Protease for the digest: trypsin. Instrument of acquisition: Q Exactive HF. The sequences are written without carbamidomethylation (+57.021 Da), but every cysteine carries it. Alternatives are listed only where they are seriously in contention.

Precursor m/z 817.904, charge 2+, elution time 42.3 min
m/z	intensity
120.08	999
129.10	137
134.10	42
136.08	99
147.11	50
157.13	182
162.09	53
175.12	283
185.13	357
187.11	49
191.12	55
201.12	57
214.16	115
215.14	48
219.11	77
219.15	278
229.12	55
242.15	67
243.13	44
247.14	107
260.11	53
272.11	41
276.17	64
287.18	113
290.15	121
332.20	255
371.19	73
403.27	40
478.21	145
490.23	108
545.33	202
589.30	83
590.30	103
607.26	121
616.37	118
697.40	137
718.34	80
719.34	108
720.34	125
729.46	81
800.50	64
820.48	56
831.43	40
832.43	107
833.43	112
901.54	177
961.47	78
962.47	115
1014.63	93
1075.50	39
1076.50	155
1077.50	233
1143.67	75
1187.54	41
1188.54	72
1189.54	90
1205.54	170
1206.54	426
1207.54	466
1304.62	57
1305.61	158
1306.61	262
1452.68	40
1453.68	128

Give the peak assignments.
175.12 is y1 +R; 290.15 is y2 +D; 490.23 is y4 +AE; 589.30 is y5 +V; 718.34 is y6 +E; 831.43 is y7 +L; 1075.50 is y9 +DE; 185.13 is b2 +LA; 332.20 is b3 +F; 157.13 is a2; 120.08 is Imm-F

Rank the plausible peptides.
LAFVEDELEVAEDR 99%

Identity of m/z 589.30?
What appears at m/z 589.30 is y5, namely the last 5 residues (VAEDR), charge 1+.

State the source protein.
Tropomyosin 1 (A0A4P8D324, Acheta domesticus), residues 169 to 182; number of other genes with the same peptide: 2.

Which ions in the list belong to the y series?
y1, y2, y4, y5, y6, y7 and y9.